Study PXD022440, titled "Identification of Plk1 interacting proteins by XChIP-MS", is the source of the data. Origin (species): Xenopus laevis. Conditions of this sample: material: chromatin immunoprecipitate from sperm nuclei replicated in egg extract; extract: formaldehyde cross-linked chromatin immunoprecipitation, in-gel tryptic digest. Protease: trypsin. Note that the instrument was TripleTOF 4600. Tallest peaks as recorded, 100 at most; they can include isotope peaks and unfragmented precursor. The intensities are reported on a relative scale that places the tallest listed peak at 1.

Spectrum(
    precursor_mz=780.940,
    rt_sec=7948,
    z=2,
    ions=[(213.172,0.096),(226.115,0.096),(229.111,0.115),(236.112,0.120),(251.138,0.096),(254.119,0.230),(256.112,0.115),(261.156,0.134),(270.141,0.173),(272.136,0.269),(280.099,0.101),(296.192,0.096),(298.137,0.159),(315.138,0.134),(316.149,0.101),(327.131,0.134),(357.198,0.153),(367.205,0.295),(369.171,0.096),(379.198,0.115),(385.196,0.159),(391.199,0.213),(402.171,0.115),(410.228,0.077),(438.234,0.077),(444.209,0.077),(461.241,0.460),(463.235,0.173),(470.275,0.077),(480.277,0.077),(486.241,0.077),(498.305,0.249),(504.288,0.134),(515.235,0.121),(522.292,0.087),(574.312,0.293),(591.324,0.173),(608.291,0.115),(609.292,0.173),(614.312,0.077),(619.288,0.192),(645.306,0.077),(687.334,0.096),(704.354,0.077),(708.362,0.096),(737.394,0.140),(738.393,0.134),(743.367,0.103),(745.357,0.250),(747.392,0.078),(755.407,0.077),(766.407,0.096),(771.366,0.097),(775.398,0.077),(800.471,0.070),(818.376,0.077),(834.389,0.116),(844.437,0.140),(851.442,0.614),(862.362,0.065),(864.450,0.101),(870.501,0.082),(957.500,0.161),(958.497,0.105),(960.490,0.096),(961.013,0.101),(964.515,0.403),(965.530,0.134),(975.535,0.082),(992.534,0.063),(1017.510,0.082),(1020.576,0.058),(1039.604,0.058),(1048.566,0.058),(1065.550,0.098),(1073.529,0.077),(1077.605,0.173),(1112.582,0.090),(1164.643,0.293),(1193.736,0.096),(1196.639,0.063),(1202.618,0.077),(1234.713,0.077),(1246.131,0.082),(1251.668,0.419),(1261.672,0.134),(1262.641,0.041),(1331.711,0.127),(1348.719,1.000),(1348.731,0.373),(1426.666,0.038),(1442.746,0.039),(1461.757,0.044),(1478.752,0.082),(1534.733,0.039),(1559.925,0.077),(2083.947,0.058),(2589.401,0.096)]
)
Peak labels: 261.156 is y2; 391.199 is internal-INY; 444.209 is y4-NH3; 461.241 is y4; 504.288 is internal-LINY; 574.312 is y5; 737.394 is y6; 738.393 is y6 isotope; 834.389 is y7-NH3; 851.442 is y7; 964.515 is y8; 1077.605 is y9; 1164.643 is y10; 1251.668 is y11; 1331.711 is y12-NH3; 1348.719 is y12
Top hit: VLPSSLINYIAENK
ID confidence: firm, 99%
Close rivals: nothing close
Matched intensity: 34%
Backbone bonds with an ion: 10 of 13
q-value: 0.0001
Observed mass: 1559.865 Da